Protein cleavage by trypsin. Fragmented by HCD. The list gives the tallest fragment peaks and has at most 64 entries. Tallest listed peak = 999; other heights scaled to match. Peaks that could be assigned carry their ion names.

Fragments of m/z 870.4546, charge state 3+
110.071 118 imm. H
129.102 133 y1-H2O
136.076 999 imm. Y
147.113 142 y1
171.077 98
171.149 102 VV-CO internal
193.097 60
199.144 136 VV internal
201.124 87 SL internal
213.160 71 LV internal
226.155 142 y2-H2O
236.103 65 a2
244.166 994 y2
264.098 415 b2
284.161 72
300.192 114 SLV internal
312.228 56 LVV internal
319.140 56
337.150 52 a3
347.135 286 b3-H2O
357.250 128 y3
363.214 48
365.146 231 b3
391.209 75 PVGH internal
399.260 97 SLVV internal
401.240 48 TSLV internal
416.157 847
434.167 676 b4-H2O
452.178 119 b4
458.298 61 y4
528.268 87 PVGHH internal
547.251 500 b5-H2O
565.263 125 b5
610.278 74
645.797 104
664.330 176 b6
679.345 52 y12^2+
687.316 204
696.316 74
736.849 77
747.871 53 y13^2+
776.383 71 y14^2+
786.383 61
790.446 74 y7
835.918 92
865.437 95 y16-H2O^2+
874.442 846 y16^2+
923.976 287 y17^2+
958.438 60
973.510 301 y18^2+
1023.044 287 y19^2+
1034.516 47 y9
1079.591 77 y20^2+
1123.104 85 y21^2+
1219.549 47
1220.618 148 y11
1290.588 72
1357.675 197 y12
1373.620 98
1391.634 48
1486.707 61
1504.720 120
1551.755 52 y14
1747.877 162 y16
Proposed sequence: (carb)-GYTSLVVVPVGHHSVEDFNATLPK
Match confidence: 90%
Next best: -
Mods: carbamylation on the N-terminus; Precursor error: +5.1 ppm; Intensity explained: 79%; Bonds covered: 17 of 23; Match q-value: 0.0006; Measured neutral mass: 2608.342 Da